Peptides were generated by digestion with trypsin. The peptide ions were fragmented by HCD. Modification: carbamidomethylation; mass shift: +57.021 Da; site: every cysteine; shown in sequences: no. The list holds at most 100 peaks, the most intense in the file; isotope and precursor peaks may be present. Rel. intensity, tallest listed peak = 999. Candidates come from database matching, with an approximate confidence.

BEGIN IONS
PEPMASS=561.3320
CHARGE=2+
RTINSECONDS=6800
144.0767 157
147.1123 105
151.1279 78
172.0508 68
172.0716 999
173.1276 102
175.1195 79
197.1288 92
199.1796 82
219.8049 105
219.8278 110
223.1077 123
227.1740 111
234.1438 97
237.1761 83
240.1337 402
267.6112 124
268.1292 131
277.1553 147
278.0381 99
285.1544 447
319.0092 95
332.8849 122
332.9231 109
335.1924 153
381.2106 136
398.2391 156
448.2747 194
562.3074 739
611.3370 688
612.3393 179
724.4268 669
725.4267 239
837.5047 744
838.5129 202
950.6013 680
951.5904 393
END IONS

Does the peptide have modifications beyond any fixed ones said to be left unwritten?
Yes. Modification(s): carbamylation on the N-terminus.

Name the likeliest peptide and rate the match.
(+43.01)-QLLLYLTSK (secure)

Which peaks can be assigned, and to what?
144.0767 a1
147.1123 y1
172.0716 b1
199.1796 internal LL-CO
227.1740 internal LL
234.1438 y2
268.1292 b2-NH3
277.1553 internal LY
285.1544 b2
335.1924 y3
381.2106 b3-NH3
398.2391 b3
448.2747 y4
611.3370 y5
612.3393 y5 13C
724.4268 y6
725.4267 y6 13C
837.5047 y7
838.5129 y7 13C

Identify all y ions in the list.
y1, y2, y3, y4, y5, y6 and y7.

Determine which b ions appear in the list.
b1, b2 and b3.

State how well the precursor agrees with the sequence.
The theoretical m/z is 561.3319, which gives an error of +0.2 ppm.

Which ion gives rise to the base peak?
The identity of the m/z 172.0716 peak is b1: the first residue (Q), charge 1+.